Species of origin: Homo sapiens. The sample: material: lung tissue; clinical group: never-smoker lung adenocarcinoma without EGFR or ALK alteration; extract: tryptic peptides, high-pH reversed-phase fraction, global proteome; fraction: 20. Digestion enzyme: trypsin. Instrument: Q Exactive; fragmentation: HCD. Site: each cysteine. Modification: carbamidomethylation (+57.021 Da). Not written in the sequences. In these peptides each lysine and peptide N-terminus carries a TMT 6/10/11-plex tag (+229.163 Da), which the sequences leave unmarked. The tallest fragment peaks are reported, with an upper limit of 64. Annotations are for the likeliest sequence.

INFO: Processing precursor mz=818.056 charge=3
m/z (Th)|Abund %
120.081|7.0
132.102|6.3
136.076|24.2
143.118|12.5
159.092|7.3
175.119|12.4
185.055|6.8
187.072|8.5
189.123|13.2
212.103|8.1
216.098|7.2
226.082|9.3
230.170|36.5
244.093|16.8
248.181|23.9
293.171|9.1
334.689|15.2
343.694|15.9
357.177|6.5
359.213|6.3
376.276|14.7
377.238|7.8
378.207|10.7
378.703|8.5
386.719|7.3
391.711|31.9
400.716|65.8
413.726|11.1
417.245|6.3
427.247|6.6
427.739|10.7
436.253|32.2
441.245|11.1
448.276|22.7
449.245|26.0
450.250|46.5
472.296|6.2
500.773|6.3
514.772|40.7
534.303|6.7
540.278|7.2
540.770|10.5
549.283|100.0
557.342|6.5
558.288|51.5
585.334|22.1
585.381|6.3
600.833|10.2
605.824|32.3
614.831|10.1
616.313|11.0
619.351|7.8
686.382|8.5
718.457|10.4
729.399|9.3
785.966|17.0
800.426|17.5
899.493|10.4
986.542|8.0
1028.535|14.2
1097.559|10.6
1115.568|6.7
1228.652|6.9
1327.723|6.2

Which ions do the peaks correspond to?
b8-H2O++ (549.28); b5++ (400.72); b8++ (558.29); b6++ (450.25); b7++ (514.77); cleaved tag (230.17); b9-H2O++ (605.82); b5-H2O++ (391.71); imm Y (136.08); b2 (448.28); b3 (585.33); b5 (800.43); internal NE (244.09); b4++ (343.69); b4-H2O++ (334.69); b7 (1028.54); y2 (189.12); b6-H2O++ (441.25); b8-H2O (1097.56); b6 (899.49); b9++ (614.83); internal NE-H2O (226.08); b3++ (293.17); internal GE (187.07); b4 (686.38); b1 (377.24); internal TN (216.10); imm F (120.08); b9 (1228.65); b8 (1115.57); y4-H2O (357.18); a3 (557.34); y1 (132.10); b10 (1327.72)

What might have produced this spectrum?
FAHTNVESLVNEYDDNGEGI
Assignment confidence: 99%

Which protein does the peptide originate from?
Protein disulfide-isomerase A3 (PDIA3, P30101), residues 184 to 203.